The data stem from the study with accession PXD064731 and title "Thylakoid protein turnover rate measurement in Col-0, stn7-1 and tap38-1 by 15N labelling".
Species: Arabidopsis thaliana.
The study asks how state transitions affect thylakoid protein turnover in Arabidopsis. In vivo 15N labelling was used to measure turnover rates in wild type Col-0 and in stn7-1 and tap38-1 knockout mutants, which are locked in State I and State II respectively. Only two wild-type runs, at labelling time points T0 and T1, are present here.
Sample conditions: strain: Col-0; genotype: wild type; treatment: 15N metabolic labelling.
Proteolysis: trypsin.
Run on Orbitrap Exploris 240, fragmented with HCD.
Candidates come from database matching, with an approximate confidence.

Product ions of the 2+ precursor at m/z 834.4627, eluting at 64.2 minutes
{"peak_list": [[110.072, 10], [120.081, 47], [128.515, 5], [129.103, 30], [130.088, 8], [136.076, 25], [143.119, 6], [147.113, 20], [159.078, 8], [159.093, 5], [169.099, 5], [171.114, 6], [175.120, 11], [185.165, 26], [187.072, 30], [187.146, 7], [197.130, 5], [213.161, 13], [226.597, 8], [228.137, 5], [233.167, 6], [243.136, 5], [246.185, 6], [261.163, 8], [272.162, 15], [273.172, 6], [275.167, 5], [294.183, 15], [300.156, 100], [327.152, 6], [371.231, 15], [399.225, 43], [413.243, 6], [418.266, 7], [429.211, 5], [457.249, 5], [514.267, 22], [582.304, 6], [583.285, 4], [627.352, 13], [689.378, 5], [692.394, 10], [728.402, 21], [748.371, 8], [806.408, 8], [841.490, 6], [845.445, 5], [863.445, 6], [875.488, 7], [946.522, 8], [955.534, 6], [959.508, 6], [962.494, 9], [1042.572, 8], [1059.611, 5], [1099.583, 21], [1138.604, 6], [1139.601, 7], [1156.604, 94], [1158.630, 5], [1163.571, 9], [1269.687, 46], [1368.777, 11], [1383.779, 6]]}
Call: GEIVIGGSNITLGYFK (99%)
Modified residues: none
Formula: C77H122N18O23
Precursor mass error: +10.7 ppm
Neutral mass: 1666.911 Da
Order not shown by the fragments: G1-E2
Identified fragments: {"147.113": "y1", "294.183": "y2", "457.249": "y3", "514.267": "y4", "627.352": "y5", "728.402": "y6", "841.490": "y7", "955.534": "y8", "1042.572": "y9", "1099.583": "y10", "1156.604": "y11", "1269.687": "y12", "187.072": "b2", "300.156": "b3", "399.225": "b4", "129.103": "y1-H2O", "130.088": "y1-NH3", "1138.604": "y11-H2O", "159.078": "a2", "272.162": "a3", "371.231": "a4", "143.119": "IG-CO internal", "171.114": "IG internal", "185.165": "IV-CO internal", "213.161": "IV internal", "228.137": "NI internal", "243.136": "EI internal", "120.081": "F immonium", "136.076": "Y immonium", "1139.601": "y11-H2O isotope"}